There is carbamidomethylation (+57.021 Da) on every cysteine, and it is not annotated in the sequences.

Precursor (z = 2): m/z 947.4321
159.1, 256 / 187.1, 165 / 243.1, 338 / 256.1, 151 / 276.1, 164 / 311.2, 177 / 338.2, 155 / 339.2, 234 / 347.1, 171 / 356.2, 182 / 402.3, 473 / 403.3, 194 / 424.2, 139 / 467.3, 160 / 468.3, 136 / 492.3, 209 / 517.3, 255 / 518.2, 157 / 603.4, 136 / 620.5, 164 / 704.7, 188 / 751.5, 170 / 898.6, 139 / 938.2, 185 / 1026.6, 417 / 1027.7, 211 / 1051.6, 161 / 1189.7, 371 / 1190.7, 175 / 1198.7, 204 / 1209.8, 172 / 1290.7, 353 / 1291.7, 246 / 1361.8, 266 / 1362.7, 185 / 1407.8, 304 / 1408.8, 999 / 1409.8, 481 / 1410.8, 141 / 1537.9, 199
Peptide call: SVDCAATYGAFMQTIMK (high)
PTMs: only the fixed ones
Molecular formula: C81H128N20O26S3
Mass error: +1.4 ppm
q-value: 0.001
Organism: Trypanosoma brucei
Residues the ladder does not order: S1-V2, D3-A5, G9-A10, T14-K17
Peak annotations: 1026.6: y9; 1189.7: y10; 1290.7: y11; 1361.8: y12; 159.1: a2; 1291.7: y11+i; 1027.7: y9+i; 492.3: y4; 1362.7: y12+i; 1190.7: y10+i; 751.5: y6; 187.1: b2; 620.5: y5; 898.6: y7; 603.4: y5-NH3

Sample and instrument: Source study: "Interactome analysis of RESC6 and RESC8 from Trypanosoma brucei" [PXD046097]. In terms of species, the sample is from Trypanosoma brucei. Recorded for this sample: strain: procyclic form 29-13; material: mitochondrial extract; extract: streptavidin pulldown of biotinylated proteins; genotype: RESC6-TurboID, RESC14 RNAi. The protein sample was treated with trypsin for digestion. The mass spectrometer used was Orbitrap Fusion Lumos, with HCD as the fragmentation method. The fragment scans are low resolution (about ±0.5 m/z).